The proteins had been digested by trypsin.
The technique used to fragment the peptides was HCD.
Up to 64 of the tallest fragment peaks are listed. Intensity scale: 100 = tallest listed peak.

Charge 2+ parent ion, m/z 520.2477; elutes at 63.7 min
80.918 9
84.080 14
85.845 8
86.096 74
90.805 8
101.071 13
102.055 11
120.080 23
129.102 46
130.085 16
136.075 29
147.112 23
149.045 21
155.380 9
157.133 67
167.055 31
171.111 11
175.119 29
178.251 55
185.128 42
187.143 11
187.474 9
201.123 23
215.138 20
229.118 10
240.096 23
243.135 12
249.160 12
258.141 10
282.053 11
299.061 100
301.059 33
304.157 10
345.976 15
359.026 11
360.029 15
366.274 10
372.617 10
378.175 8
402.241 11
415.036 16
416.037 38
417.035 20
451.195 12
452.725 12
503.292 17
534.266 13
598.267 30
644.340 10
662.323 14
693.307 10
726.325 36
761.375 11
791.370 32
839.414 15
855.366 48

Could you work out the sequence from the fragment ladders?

With a charge of 2+, the precursor at m/z 520.2477 amounts to 1038.481 Da as a neutral molecule.

Take water plus a proton (19.018) as the start and read the y series from the C-terminus:
y1 175.119: +156.101 = R
y2 304.157: +129.038 = E
y3 451.195: +147.038 = M(+15.99)
y4 598.267: +147.072 = F
y5 726.325: +128.058 = Q
y6 855.366: +129.041 = E
From the final y ion to the whole peptide (MH+): 184.12 = a gap that fits A + L/I (order open)

Sequence with mass gaps: [184.12 Da]EQFM(+15.99)ER.

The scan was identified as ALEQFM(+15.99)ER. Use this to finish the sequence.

Gap 184.12 -> AL (184.121)
Its calculated mass is 1038.480 Da, and the precursor gives 1038.481.

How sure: confident
Assignments: [(86.10, "Imm-L/I"), (101.07, "Imm-Q"), (102.06, "Imm-E"), (120.08, "Imm-F"), (157.13, "a2"), (175.12, "y1"), (185.13, "b2"), (304.16, "y2"), (451.20, "y3"), (534.27, "y4-CH4SO"), (598.27, "y4"), (662.32, "y5-CH4SO"), (726.33, "y5"), (791.37, "y6-CH4SO"), (855.37, "y6")]